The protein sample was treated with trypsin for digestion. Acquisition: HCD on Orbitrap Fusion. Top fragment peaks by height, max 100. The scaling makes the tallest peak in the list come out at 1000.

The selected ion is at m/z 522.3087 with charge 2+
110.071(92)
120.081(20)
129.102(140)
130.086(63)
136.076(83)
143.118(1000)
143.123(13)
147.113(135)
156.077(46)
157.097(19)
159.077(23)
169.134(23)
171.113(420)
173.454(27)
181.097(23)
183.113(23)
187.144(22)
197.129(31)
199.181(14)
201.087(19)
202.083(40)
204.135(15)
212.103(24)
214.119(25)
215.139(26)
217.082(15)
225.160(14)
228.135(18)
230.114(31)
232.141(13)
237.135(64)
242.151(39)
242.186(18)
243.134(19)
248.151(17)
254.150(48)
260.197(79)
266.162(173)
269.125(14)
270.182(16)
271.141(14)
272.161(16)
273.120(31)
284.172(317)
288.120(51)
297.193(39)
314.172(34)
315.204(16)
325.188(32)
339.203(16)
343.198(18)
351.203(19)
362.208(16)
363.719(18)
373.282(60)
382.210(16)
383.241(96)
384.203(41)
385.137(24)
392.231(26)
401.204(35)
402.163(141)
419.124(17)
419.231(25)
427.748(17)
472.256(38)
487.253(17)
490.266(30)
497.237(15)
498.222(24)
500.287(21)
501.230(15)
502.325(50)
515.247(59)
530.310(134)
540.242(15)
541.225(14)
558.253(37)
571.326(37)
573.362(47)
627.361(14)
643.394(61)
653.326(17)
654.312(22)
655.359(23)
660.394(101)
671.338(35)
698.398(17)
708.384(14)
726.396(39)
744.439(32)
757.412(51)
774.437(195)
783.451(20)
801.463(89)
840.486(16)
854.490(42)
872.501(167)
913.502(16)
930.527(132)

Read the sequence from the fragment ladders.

The uncharged mass of the precursor at m/z 522.3087 (2+) is 1042.603 Da.

y series, reading in from the C-terminus, initial value water plus a proton (19.018):
y1 147.113: +128.095 = K
y2 260.197: +113.084 = L/I
y3 373.282: +113.085 = L/I
y4 502.325: +129.043 = E
y5 573.362: +71.037 = A
y6 660.394: +87.032 = S
y7 774.437: +114.043 = N
y 930.527: +156.090 = possibly R, or G + V
Last y ion to MH+: 113.08 = L/I

b ladder as read from the N-terminus, with a proton (1.007) as the base:
b2 171.113: +170.106 = possibly A + V, or G + L/I
b3 270.182: +99.069 = V
b 671.338: +401.156 = an unresolved gap
MH+ less water exceeds the last b ion by 354.26, corresponding to an unresolved gap

b 171.113 plus y 930.527 differs from the neutral mass plus two protons by 57.02 = G

Peptide match LGVNSAEIIK; calc. mass 1042.602 Da. Note that the steps do not separate L from I.

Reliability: near certain
Fragment assignments: 147.11 (y1+), 260.20 (y2+), 373.28 (y3+), 502.33 (y4+), 573.36 (y5+), 660.39 (y6+), 774.44 (y7+), 930.53 (y9+), 171.11 (b2+), 270.18 (b3+), 671.34 (b7+), 129.10 (y1-H2O+), 130.09 (y1-NH3+), 757.41 (y7-NH3+), 913.50 (y9-NH3+), 653.33 (b7-H2O+), 654.31 (b7-NH3+), 143.12 (a2+), 242.19 (a3+), 157.10 (GV internal), 159.08 (SA internal), 201.09 (AE internal), 202.08 (NS internal), 214.12 (VN internal), 215.14 (EI-CO internal), 243.13 (EI internal), 271.14 (GVN internal), 273.12 (NSA internal), 288.12 (SAE internal), 314.17 (AEI internal), 401.20 (SAEI internal), 402.16 (NSAE internal)
Likely also present: GIAGTIFVHK (2+), giving 242.15 (b3+), 284.17 (y2+), 383.24 (y3+), 530.31 (y4+), 643.39 (y5+), 744.44 (y6+), 801.46 (y7+), 872.50 (y8+)